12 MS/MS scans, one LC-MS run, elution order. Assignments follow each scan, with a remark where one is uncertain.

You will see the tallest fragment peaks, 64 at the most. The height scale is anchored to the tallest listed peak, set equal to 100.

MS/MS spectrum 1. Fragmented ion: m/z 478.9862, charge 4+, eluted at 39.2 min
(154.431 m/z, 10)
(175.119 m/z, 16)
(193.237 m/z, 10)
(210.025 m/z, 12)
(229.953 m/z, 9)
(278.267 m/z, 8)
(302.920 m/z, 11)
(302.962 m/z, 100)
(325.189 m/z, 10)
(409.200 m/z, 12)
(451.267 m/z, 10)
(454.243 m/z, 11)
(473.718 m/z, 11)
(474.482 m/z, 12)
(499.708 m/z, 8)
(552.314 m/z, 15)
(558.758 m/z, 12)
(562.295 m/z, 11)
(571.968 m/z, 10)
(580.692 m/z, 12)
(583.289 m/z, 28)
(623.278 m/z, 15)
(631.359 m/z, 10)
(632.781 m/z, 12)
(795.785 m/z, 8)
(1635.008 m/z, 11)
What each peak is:
* 175.119 = y1
* 451.267 = y3
* 552.314 = y4
* 325.189 = y5++
* 454.243 = b4
* 583.289 = b5
* 409.200 = b7++
* 473.718 = b8++
* 631.359 = y5-H2O
* 558.758 = b10-H2O++
* 623.278 = b11-H2O++
* 474.482 = precursor-NH3++++
Call: REPAEPHETSEPTYLR at M+1
Match probability: 0.99
Calculated mass: 1910.9123 Da
Bond coverage: 8 of 15
Precursor neutral mass: 1911.916 Da (M+1 peak)

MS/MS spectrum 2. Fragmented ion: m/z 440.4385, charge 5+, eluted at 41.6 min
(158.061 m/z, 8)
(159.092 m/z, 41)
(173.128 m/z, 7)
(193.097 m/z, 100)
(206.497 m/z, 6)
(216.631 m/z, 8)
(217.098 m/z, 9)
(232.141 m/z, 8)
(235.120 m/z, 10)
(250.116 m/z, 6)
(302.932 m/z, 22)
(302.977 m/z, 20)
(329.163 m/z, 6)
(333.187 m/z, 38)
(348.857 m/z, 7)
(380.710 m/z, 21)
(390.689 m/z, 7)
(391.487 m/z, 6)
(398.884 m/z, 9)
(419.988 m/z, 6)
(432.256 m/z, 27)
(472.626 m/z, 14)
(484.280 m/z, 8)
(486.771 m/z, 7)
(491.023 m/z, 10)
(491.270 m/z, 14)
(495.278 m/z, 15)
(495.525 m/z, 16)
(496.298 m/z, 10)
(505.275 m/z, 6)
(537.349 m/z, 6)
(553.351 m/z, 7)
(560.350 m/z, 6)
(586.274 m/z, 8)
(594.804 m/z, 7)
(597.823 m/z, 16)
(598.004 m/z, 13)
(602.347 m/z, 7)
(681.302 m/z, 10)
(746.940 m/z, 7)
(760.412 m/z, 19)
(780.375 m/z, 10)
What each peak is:
* 232.141 = y2
* 333.187 = y3
* 432.256 = y4
* 216.631 = y4++
* 560.350 = y5
* 760.412 = y7
* 380.710 = y7++
* 597.823 = y11++
* 398.884 = y11+++
* 598.004 = y17+++
* 193.097 = a2
* 235.120 = int. PH
* 329.163 = int. PCK
* 159.092 = Imm-W
Call: GYWGNKIGKPHTVPCKVTGR
Match probability: 0.90
Calculated mass: 2197.1579 Da
Precursor mass error: -0.8 ppm
Bond coverage: 7 of 19
Precursor neutral mass: 2197.156 Da

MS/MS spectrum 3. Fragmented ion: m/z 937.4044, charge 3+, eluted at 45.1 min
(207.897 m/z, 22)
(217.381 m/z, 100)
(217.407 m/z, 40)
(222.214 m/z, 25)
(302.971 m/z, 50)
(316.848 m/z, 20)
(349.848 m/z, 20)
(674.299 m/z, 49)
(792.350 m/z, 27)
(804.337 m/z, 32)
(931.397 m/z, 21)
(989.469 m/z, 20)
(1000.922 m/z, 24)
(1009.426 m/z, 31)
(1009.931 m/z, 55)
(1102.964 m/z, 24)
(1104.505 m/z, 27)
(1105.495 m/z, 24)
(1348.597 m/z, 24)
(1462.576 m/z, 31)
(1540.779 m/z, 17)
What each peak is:
* 804.337 = y6
* 989.469 = y8
* 1104.505 = y9
* 1009.426 = y17++
* 792.350 = b7
* 1105.495 = b10
* 674.299 = b12++
* 1000.922 = y17-NH3++
* 931.397 = precursor-NH3+++
* 1009.931 = y17++ M+1
Call: KSSTSDWPTDNQDGWDGKQENEER at M+1
Match probability: 0.75
Other candidates: KSSTSDWPTDN[Deamidated]QDGWDGKQENEER, probability 0.10
Deamidation and a 13C precursor both add about 1 Da.
Precursor neutral mass: 2809.191 Da (M+1 peak)

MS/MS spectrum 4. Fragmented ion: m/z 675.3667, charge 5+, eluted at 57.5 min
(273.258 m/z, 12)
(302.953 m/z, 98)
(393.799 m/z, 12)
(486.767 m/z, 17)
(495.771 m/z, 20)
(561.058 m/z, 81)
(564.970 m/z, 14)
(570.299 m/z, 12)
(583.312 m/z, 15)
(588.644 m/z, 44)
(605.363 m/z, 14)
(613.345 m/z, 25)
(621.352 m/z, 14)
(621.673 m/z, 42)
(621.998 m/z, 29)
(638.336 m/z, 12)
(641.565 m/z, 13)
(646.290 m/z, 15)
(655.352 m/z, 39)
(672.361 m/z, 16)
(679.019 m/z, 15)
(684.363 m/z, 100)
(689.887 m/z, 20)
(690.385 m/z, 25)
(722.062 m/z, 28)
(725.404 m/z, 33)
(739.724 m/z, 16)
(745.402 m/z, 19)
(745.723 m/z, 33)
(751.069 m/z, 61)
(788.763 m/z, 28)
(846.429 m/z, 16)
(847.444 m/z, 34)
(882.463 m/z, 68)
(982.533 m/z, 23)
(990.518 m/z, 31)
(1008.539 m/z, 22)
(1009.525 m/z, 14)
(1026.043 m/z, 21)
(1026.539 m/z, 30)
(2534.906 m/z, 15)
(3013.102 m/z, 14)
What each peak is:
* 621.352 = y11++
* 689.887 = y12++
* 725.404 = y13++
* 564.970 = y15+++
* 882.463 = y16++
* 588.644 = y16+++
* 621.673 = y17+++
* 982.533 = y18++
* 655.352 = y18+++
* 1026.043 = y19++
* 684.363 = y19+++
* 722.062 = y20+++
* 751.069 = y21+++
* 788.763 = y22+++
* 605.363 = b5
* 1008.539 = b9
* 990.518 = b9-H2O
* 495.771 = b9-H2O++
* 690.385 = y12++ M+1
* 1026.539 = y19++ M+1
Call: LSKIYSQSTLSLSTVANEAHNNLGVKRPTSR at M+1
Match probability: 0.90
Calculated mass: 3370.7957 Da
Bond coverage: 12 of 30
Precursor neutral mass: 3371.797 Da (M+1 peak)

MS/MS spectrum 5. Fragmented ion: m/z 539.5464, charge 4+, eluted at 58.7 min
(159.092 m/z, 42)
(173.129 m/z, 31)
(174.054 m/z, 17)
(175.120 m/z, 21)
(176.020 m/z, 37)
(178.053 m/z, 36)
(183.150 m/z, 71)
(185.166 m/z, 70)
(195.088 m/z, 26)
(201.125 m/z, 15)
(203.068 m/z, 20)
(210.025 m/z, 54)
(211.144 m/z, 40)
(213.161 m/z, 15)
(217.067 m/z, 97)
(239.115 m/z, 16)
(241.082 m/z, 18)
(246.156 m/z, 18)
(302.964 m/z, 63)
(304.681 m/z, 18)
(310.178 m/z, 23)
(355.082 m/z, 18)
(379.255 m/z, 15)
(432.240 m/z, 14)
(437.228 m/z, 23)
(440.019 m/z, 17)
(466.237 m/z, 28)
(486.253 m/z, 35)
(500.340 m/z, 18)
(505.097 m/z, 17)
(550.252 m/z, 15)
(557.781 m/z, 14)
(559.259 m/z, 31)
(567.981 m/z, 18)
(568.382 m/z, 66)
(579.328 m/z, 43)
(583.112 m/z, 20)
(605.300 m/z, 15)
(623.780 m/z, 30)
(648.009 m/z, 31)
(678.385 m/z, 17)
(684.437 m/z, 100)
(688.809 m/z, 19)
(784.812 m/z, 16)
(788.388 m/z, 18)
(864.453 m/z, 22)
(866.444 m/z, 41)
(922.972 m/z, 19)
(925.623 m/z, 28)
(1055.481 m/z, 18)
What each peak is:
* 175.120 = y1
* 605.300 = y5
* 788.388 = y13++
* 866.444 = y15++
* 922.972 = y16++
* 648.009 = y17+++
* 213.161 = b2
* 185.166 = a2
Call: LVPLGVNQDLDKEKMLEGR at M+1
Match probability: 0.60
Precursor neutral mass: 2154.156 Da (M+1 peak)

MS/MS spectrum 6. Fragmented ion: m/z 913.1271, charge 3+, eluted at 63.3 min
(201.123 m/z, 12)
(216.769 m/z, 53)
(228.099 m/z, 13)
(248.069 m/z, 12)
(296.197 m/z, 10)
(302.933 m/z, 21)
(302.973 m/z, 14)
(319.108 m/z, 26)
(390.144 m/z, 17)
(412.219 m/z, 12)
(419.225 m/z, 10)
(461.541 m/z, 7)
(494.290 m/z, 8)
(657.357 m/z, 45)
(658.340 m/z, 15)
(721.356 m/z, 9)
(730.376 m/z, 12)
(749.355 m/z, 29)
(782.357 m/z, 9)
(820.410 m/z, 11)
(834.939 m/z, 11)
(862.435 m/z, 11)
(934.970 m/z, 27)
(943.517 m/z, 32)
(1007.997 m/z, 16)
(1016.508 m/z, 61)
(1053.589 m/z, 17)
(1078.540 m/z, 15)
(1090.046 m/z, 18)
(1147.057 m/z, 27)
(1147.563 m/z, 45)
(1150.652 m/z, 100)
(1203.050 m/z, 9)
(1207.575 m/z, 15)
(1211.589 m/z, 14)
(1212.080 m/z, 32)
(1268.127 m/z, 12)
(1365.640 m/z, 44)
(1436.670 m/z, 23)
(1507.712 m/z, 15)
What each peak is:
* 721.356 = y11++
* 934.970 = y15++
* 1016.508 = y16++
* 1090.046 = y17++
* 1147.057 = y18++
* 1211.589 = y19++
* 1268.127 = y20++
* 201.123 = b2
* 1007.997 = y16-NH3++
* 1203.050 = y19-NH3++
* 296.197 = b3-H2O
* 1078.540 = b18-H2O++
* 1147.563 = y18++ M+1
* 1212.080 = y19++ M+1
Call: VTLENFYSNLIAQHEEREMRQK at M+2
Match probability: 0.90
Calculated mass: 2734.3497 Da
Bond coverage: 7 of 21
Precursor neutral mass: 2736.359 Da (M+2 peak)

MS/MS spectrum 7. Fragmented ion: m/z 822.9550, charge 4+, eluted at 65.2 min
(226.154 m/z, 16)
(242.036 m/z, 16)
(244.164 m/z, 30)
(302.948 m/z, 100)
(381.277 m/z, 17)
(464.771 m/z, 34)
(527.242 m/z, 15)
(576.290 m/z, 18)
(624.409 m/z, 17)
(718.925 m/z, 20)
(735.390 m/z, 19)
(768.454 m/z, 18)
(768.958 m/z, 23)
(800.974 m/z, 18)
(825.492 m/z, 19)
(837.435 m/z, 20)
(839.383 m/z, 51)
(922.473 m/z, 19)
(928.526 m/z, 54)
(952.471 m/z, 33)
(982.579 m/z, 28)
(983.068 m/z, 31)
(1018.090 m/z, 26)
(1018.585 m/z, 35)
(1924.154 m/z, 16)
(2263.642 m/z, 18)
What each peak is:
* 244.164 = y2
* 624.409 = y6
* 718.925 = y14++
* 768.454 = y15++
* 982.579 = y19++
* 1018.090 = y20++
* 226.154 = y2-H2O
* 768.958 = y15++ M+1
* 1018.585 = y20++ M+1
Call: TAPPVTNNSEIQASEVLVAADKEKVAPVIAPK at M+2
Match probability: 0.60
Precursor neutral mass: 3287.791 Da (M+2 peak)

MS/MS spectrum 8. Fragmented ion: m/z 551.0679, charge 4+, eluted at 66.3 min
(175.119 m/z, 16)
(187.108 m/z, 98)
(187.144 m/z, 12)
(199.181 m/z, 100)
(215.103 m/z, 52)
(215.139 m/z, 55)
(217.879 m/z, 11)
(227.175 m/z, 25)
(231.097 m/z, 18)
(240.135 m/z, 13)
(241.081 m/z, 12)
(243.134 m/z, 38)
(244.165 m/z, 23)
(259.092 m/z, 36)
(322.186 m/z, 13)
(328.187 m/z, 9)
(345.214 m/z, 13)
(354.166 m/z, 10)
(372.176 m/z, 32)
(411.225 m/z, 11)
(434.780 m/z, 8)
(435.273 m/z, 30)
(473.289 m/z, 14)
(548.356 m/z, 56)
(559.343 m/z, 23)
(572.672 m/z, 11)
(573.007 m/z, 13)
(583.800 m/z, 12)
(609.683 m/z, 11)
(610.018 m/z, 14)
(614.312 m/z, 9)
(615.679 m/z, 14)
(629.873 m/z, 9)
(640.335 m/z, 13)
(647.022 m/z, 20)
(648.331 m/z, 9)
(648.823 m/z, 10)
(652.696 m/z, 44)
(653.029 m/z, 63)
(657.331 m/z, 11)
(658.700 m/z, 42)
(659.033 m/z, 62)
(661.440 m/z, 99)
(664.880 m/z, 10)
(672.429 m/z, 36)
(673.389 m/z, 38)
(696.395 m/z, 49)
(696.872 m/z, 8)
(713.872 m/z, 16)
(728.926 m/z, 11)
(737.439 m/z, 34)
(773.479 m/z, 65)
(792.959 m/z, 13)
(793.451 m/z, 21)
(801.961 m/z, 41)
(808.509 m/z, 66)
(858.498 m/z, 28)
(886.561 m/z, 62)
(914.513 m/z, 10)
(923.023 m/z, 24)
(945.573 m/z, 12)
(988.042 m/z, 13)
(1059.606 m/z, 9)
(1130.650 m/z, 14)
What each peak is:
* 175.119 = y1
* 322.186 = y2
* 435.273 = y3
* 548.356 = y4
* 661.440 = y5
* 808.509 = y6
* 945.573 = y7
* 473.289 = y7++
* 1059.606 = y8
* 1130.650 = y9
* 629.873 = y10++
* 673.389 = y11++
* 737.439 = y12++
* 801.961 = y13++
* 858.498 = y14++
* 572.672 = y14+++
* 923.023 = y15++
* 615.679 = y15+++
* 658.700 = y16+++
* 696.395 = y17+++
* 227.175 = b2
* 696.872 = b12++
* 664.880 = y11-NH3++
* 728.926 = y12-NH3++
* 792.959 = y13-H2O++
* 793.451 = y13-NH3++
* 914.513 = y15-NH3++
* 199.181 = a2
* 215.139 = int. LE-CO
* 231.097 = int. EE-CO
* 241.081 = int. EE-H2O
* 243.134 = int. LE
* 259.092 = int. EE
* 354.166 = int. LEE-H2O
* 372.176 = int. LEE
* 573.007 = y14+++ M+1
* 659.033 = y16+++ M+1
Call: ILEEIEKSKANHFLILFR at M+1
Match probability: 0.99
Calculated mass: 2199.2416 Da
Bond coverage: 17 of 17
Precursor neutral mass: 2200.242 Da (M+1 peak)

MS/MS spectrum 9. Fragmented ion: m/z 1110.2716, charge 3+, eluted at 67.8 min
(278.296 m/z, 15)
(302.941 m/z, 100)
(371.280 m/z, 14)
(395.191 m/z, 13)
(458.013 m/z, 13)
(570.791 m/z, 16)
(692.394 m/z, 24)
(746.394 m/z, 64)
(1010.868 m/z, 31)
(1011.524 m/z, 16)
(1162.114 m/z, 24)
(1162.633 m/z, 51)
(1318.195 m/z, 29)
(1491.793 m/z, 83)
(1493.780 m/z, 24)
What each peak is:
* 1491.793 = y16
* 746.394 = y16++
* 1162.114 = y24++
* 1318.195 = y28++
* 692.394 = b7
* 395.191 = int. APPE
Call: LLAPPEAPGSAPPPAAWVIPGPTTGPKAASPSPAR at M+2
Match probability: 0.60
Precursor neutral mass: 3327.793 Da (M+2 peak)

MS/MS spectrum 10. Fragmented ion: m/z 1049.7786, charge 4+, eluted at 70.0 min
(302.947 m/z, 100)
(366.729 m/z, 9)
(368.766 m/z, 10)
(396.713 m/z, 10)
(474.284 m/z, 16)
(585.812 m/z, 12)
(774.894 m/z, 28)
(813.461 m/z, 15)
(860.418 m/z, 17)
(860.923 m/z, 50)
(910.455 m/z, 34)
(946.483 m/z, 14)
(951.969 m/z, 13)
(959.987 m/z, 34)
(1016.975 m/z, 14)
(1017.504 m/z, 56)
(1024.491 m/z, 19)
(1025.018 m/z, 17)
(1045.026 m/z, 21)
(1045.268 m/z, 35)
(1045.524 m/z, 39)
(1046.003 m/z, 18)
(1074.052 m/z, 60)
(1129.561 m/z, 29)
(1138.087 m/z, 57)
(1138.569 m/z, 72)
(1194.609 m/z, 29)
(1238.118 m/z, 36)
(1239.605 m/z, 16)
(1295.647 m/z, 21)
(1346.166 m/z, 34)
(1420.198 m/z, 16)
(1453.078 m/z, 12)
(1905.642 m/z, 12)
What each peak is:
* 774.894 = y13++
* 860.923 = y15++
* 910.455 = y16++
* 959.987 = y17++
* 1017.504 = y18++
* 1074.052 = y19++
* 1138.087 = y20++
* 1194.609 = y21++
* 1238.118 = y22++
* 1295.647 = y23++
* 1346.166 = y24++
* 474.284 = b4
* 813.461 = b7
* 585.812 = b10++
* 860.418 = b15++
* 1024.491 = b18++
* 1138.569 = b20++
* 951.969 = b17-NH3++
* 1129.561 = b20-H2O++
* 1045.026 = precursor-NH3++++
* 1045.268 = precursor-NH3++++ M+1
* 1045.524 = precursor-NH3++++ M+2
Call: GLFRPIENKDDAFTDSLQLDVVGDSAVDEFEKQRPSR at M+2
Match probability: 0.90
Calculated mass: 4193.0665 Da
Bond coverage: 14 of 36
Precursor neutral mass: 4195.085 Da (M+2 peak)

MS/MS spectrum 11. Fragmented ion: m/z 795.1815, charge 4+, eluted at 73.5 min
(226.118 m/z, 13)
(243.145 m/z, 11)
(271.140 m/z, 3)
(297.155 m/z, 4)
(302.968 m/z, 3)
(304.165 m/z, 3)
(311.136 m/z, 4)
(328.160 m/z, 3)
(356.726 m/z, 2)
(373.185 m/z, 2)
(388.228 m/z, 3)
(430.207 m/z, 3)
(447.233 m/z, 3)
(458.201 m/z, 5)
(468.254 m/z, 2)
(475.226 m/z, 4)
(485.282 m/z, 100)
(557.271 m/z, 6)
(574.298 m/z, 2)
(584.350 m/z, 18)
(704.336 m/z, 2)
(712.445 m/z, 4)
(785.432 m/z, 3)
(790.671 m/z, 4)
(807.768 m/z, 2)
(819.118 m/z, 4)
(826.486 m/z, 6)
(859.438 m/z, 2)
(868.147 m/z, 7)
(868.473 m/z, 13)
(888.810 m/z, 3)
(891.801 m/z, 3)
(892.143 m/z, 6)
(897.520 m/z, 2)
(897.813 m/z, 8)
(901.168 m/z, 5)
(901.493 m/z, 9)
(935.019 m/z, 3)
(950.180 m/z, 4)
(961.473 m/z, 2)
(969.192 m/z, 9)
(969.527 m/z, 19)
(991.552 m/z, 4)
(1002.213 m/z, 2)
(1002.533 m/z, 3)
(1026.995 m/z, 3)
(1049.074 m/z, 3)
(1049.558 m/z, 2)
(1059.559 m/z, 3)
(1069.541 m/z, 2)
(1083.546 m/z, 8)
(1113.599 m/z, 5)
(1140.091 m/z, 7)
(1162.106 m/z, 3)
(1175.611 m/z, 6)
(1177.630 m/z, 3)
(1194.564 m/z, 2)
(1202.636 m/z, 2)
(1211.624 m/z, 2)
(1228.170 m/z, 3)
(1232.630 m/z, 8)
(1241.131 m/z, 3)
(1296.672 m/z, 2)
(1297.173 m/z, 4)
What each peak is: nothing assigned
Call: no confident match
Precursor neutral mass: 3176.697 Da

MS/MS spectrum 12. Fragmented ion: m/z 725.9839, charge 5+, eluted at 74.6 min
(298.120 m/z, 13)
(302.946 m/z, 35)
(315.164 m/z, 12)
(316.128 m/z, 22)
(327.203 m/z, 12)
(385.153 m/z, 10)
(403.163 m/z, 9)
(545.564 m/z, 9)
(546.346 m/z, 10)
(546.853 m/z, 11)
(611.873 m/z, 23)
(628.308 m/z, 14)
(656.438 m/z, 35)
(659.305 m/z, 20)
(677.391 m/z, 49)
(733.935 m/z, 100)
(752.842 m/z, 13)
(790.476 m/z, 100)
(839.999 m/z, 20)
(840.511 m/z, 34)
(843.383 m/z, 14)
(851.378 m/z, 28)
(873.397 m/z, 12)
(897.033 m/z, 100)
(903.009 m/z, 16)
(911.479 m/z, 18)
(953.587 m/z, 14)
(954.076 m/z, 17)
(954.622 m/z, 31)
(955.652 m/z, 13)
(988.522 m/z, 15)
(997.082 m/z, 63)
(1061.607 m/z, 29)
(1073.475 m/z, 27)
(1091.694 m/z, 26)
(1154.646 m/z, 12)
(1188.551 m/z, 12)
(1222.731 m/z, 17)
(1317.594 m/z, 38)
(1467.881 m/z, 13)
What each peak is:
* 656.438 = y6
* 954.622 = y9
* 1091.694 = y10
* 546.346 = y10++
* 1222.731 = y11
* 611.873 = y11++
* 677.391 = y12++
* 733.935 = y13++
* 790.476 = y14++
* 839.999 = y15++
* 897.033 = y16++
* 953.587 = y17++
* 997.082 = y18++
* 1061.607 = y19++
* 1154.646 = y20++
* 1188.551 = b10
* 1317.594 = b11
* 659.305 = b11++
* 851.378 = b14-H2O++
* 298.120 = int. EW-H2O
* 315.164 = int. SIN
* 316.128 = int. EW
* 327.203 = int. INV
* 385.153 = int. WES-H2O
* 403.163 = int. WES
Call: LMTEKQQEEAEWESINVLLMMHGLKPLSLVK at M+1
Match probability: 0.90
Calculated mass: 3623.8765 Da
Bond coverage: 14 of 30
Precursor neutral mass: 3624.883 Da (M+1 peak)

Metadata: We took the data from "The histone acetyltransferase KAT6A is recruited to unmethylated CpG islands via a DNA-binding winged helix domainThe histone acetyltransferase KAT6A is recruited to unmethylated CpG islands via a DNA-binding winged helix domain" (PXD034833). The sample originates from Homo sapiens. Sample conditions: strain: HEK293; material: cells; extract: FLAG immunoprecipitation. The digestion used trypsin. Fragmentation was carried out by HCD, with Q Exactive HF as the instrument.